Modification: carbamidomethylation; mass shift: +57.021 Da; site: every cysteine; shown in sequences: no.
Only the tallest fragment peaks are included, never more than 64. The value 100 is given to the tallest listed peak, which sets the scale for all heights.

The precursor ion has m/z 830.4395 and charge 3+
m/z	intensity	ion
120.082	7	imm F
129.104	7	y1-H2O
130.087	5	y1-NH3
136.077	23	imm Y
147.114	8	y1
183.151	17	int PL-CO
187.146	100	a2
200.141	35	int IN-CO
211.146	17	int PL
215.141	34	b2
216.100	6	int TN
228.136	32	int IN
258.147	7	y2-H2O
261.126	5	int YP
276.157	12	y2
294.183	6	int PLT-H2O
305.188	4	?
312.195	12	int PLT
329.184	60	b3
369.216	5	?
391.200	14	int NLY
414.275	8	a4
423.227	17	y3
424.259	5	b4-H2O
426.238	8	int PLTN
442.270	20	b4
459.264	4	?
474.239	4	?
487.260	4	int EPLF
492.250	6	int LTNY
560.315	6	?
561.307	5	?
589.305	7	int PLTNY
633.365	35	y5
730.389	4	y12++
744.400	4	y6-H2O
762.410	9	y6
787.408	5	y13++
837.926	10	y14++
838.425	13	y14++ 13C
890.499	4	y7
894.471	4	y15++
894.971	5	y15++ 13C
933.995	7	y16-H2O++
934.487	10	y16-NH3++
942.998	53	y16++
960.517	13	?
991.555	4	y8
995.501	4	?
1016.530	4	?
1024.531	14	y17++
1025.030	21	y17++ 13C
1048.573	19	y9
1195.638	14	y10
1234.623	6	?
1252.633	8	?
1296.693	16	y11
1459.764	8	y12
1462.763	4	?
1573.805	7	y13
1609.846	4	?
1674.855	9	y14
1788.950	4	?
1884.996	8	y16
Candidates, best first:
#1 TINLYPLTNYTFGTKEPLFEK 99%
Chemical formula: C118H177N25O34; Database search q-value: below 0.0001; Residues whose order the peaks leave open: T1-I2, P17-L18

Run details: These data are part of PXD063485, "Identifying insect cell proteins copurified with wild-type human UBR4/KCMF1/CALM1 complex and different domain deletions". Source organism: Trichoplusia ni. Sample conditions: strain: High Five cells; material: purified recombinant human UBR4/KCMF1/CALM1 complex with copurified insect proteins; extract: HisTrap affinity and size-exclusion purification. Protease for the digest: trypsin. Acquisition details: instrument Orbitrap Exploris 480, fragmentation HCD.